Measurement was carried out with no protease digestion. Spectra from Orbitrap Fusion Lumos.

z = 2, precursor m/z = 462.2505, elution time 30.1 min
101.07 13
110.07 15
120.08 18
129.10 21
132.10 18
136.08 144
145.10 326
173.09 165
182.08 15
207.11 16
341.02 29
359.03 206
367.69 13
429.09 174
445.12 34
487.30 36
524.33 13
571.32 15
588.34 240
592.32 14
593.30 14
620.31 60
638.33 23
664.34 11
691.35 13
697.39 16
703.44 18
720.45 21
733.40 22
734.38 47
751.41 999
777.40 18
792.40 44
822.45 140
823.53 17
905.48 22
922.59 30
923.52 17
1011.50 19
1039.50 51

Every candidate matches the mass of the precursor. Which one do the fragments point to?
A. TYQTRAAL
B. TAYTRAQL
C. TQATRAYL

Answer B: TAYTRAQL. Matching b and y ions: 3 for A, 9 for B and 3 for C.

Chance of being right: 99%
Annotation: y1 at 132.10, y4 at 487.30, y5 at 588.34, y6 at 751.41, y7 at 822.45, b2 at 173.09, b5 at 593.30, b6 at 664.34, b7 at 792.40, y5-NH3 at 571.32, y6-H2O at 733.40, y6-NH3 at 734.38, y6-NH3++ at 367.69, a2 at 145.10, imm(Q) at 101.07, imm(Y) at 136.08